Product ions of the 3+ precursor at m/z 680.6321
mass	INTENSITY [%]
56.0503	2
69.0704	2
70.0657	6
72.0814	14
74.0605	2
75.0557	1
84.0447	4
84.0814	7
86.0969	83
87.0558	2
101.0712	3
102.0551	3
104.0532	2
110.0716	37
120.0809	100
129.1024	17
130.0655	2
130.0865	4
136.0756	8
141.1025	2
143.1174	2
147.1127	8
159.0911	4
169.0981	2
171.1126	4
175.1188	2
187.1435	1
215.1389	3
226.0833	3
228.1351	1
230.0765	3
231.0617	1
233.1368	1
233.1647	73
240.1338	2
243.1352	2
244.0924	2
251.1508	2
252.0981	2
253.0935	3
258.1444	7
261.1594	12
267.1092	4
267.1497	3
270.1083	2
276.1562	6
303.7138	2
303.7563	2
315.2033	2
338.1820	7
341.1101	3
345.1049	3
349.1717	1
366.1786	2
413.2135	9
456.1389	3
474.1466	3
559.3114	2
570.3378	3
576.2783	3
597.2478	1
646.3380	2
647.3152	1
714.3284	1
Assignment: FIENDDIHDYMAYHEK
Match confidence: good
Modified residues: none
Elemental formula: C91H126N22O30S
Precursor error: +0.7 ppm
Matched intensity: 83%
Bond coverage: 6 of 15
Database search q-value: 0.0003
Source protein: Phosphoketolase (FTRO_0080320, A0A3F3H105)
Protein's organism: Fructobacillus tropaeoli
Measured neutral mass: 2038.874 Da
Order taken from the database: F1-I2, E3-M11
What each peak is: 147.1127 = y1; 74.0605 = y1²⁺; 276.1562 = y2; 413.2135 = y3; 576.2783 = y4; 647.3152 = y5; 261.1594 = b2; 129.1024 = y1-H2O; 130.0865 = y1-NH3; 258.1444 = y2-H2O; 130.0655 = y2-NH3²⁺; 233.1647 = a2; 215.1389 = internal IE-CO; 226.0833 = internal EN-H2O; 230.0765 = internal ND; 231.0617 = internal DD; 243.1352 = internal IE; 244.0924 = internal EN; 251.1508 = internal IH; 253.0935 = internal HD; 267.1092 = internal HE; 345.1049 = internal NDD; 366.1786 = internal DIH; 474.1466 = internal ENDD; 84.0447 = Imm-E-H2O; 84.0814 = Imm-K-NH3; 86.0969 = Imm-L/I; 87.0558 = Imm-N; 102.0551 = Imm-E; 104.0532 = Imm-M; 110.0716 = Imm-H; 120.0809 = Imm-F; 136.0756 = Imm-Y

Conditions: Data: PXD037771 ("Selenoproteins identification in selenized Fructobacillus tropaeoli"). The sample was obtained from Fructobacillus tropaeoli. Proteolysis: trypsin. MS/MS on Q Exactive HF, fragmentation by HCD.